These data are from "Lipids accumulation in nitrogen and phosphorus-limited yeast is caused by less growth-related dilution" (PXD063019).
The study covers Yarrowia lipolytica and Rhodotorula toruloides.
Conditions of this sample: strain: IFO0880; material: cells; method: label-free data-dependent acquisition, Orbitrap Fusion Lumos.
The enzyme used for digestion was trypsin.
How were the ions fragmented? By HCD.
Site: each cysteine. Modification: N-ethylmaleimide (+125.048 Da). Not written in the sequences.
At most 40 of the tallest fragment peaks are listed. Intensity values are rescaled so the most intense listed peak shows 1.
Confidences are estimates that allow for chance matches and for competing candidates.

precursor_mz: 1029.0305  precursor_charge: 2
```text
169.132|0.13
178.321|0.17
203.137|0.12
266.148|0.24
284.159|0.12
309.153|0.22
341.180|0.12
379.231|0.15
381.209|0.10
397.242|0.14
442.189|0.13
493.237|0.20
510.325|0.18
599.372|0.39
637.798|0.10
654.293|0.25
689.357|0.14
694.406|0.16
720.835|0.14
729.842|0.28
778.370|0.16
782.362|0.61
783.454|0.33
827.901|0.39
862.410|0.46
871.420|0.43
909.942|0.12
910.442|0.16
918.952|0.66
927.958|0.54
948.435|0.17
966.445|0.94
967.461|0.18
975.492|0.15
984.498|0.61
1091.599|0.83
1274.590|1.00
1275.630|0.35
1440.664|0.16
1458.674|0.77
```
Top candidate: KPDPSEQPSPPNPSPVSLLA
How sure: almost certain, 99%
Intensity explained: 85%
Backbone bonds with an ion: 10 of 19
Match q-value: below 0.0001
Source protein: Proteophosphoglycan ppg4 (FGENESH: predicted gene_2.624, A0A0K3C7B6)
Termini: one end was not made by the enzyme
Stretches of unproven order: K1-D3, P4-Q7, P8-S9, P10-N12, P13-S14
Peak annotations: 1274.590 (b12), 966.445 (b9), 1091.599 (y11), 1458.674 (b14), 918.952 (b18-H2O^2), 782.362 (b7), 984.498 (b19^2), 927.958 (b18^2), 862.410 (b17-H2O^2), 871.420 (b17^2), 827.901 (b16^2), 599.372 (y6), 783.454 (y8), 729.842 (b14^2), 266.148 (int SPV-H2O), 309.153 (int PPN), 493.237 (int PSPPN), 510.325 (int PVSLL), 948.435 (b9-H2O), 1440.664 (b14-H2O), 778.370 (b15^2), 975.492 (b19-H2O^2), 397.242 (int PVSL), 720.835 (b14-H2O^2), 442.189 (int PSEQ), 341.180 (b3), 203.137 (y2), 284.159 (int SPV), 381.209 (int PSPV), 637.798 (b12^2)